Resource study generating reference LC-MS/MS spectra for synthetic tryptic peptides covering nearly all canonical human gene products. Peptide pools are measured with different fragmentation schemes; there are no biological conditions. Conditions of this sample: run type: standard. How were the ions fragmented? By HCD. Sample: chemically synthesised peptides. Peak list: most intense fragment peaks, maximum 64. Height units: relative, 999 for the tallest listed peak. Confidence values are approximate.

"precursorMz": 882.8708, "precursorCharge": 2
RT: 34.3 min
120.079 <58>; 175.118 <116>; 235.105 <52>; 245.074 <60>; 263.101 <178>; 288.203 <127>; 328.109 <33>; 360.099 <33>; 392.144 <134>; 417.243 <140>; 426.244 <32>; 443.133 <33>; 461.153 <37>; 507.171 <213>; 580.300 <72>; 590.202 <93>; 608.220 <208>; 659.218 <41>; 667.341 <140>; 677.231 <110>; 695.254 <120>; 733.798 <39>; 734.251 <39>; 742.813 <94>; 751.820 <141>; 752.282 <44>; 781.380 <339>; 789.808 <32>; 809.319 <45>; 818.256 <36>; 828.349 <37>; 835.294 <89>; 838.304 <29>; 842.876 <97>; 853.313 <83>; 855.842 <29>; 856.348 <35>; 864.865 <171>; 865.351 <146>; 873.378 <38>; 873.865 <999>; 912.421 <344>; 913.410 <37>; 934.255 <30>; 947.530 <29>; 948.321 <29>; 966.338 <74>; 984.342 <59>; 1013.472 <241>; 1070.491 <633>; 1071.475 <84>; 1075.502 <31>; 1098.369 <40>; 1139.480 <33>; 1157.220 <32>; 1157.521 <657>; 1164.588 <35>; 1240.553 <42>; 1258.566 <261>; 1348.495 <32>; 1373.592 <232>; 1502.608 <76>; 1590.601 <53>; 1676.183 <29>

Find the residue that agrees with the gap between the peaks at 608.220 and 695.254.
The difference is 87.034, which corresponds to serine (S), residue mass 87.032.

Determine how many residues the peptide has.
Number of residues: 15.

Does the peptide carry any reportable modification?
Negative.

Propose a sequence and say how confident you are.
1) FDEDTSGTMNSYELR, 99%

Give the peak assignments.
120.08 [immonium F], 175.12 [y1], 235.11 [a2], 245.07 [DE internal], 263.10 [b2], 288.20 [y2], 392.14 [b3], 417.24 [y3], 461.15 [DEDT internal], 507.17 [b4], 580.30 [y4], 590.20 [b5-H2O], 608.22 [b5], 667.34 [y5], 677.23 [b6-H2O], 695.25 [b6], 734.25 [b7-H2O], 742.81 [y13-H2O^2], 751.82 [y13^2], 752.28 [b7], 781.38 [y6], 853.31 [b8], 873.87 [p-H2O^2], 912.42 [y7], 966.34 [b9-H2O], 1013.47 [y8], 1070.49 [y9], 1157.52 [y10], 1240.55 [y11-H2O], 1258.57 [y11], 1348.50 [b12], 1373.59 [y12], 1590.60 [b14]

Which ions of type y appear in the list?
y1, y2, y3, y4, y5, y6, y7, y8, y9, y10, y11, y12 and y13.

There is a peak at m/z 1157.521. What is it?
The annotation at m/z 1157.521 is y10, which stands for the last 10 residues (SGTMNSYELR), charge 1+.